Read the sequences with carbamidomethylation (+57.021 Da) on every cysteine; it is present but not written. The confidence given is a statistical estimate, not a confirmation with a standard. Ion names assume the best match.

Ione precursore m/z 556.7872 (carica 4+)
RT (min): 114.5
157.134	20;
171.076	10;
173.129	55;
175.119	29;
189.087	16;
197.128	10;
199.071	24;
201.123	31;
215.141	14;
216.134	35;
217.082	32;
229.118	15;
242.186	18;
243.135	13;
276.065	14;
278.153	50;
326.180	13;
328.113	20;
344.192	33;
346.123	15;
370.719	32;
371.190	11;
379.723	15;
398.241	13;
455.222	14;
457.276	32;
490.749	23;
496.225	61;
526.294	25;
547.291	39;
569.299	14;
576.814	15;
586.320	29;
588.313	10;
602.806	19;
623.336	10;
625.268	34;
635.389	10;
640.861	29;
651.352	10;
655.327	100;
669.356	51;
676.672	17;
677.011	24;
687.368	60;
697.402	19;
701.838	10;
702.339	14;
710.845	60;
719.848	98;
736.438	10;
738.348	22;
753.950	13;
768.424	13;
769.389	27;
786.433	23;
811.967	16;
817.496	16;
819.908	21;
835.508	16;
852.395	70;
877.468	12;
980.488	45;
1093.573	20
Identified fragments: 173.129 int TV-CO, 189.087 int ES-CO, 199.071 int ES-H2O, 201.123 int TV, 215.141 int LE-CO, 216.134 b2, 217.082 int ES, 229.118 int VE, 242.186 int LK, 243.135 int LE, 278.153 y2, 326.180 b3-H2O, 328.113 int ESE-H2O, 344.192 b3, 346.123 int ESE, 371.190 int QLE, 457.276 b4, 490.749 y8++, 496.225 y4, 547.291 y9++, 586.320 b5, 602.806 y10-H2O++, 625.268 y5, 655.327 y11++, 669.356 b6-H2O, 687.368 b6, 710.845 y12-H2O++, 719.848 y12++, 738.348 y6, 768.424 b7-H2O, 769.389 y13++, 786.433 b7, 819.908 y14++, 852.395 y7, 980.488 y8, 1093.573 y9
Hits:
- SKQLETVESELKNLESMMK [99%]
Modified residues: none; Calculated monoisotopic mass: 2223.1127 Da; Precursor mass error: +3.2 ppm; Intensity explained: 73%; From protein: Oligomycin sensitivity conferral protein (NEMVEDRAFT_v1g94346, A7RV43); Protein's organism: Nematostella vectensis

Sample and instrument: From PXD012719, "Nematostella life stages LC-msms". The analysed material came from Nematostella vectensis. Protease for the digest: trypsin. Fragmentation by HCD; spectra measured on Q Exactive.